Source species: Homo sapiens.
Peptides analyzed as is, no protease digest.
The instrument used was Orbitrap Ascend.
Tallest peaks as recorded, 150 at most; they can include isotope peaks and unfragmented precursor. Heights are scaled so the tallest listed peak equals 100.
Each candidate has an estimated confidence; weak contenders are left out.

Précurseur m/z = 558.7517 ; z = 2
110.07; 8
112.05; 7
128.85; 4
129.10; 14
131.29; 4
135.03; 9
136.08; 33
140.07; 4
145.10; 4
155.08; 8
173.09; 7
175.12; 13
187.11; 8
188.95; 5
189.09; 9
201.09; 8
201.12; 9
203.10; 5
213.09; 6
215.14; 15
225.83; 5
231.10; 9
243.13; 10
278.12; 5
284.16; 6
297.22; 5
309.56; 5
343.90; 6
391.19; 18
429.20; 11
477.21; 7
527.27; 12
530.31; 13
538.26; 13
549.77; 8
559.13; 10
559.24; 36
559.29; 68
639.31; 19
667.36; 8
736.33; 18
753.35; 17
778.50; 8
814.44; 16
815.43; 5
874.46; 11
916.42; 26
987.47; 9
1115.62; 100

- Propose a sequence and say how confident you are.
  {"EAYNTFSER": "99%"}

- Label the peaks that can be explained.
  y1 (175.12), y3 (391.19), y4 (538.26), y5 (639.31), y6 (753.35), y7 (916.42), b2 (201.09), y6-NH3 (736.33), a2 (173.09), immonium Y (136.08)

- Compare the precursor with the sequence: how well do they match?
  Against the calculated m/z of 558.7515, the error is +0.4 ppm.

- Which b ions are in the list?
  b2.

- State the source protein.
  Coagulation factor V (F5, P12259), residues 1054 to 1062.

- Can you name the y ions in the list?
  y1, y3, y4, y5, y6 and y7.